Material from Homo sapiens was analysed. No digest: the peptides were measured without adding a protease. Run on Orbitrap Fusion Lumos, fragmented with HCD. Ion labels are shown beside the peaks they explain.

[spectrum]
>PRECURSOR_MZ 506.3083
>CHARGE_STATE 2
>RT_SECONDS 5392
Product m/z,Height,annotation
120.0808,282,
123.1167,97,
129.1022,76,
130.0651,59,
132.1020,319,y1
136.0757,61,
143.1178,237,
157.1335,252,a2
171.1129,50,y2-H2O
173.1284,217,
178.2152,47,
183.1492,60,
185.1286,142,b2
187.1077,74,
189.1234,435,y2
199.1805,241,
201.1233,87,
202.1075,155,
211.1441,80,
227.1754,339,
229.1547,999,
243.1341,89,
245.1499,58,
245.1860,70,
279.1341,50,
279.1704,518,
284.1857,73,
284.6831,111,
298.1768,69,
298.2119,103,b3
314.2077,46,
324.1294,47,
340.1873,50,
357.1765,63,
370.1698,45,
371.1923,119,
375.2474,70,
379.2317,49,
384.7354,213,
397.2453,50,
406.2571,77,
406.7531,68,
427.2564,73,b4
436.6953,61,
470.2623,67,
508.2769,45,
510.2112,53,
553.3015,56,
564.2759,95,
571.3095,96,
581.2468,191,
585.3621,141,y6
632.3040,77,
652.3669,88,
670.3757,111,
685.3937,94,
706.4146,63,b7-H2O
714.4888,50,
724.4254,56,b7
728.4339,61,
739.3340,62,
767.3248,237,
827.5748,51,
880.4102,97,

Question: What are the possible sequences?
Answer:
#1 ALIEPLSVGI: confident, 99%

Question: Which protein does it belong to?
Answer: Sorbitol dehydrogenase (SORD, Q00796), residues 153 to 162.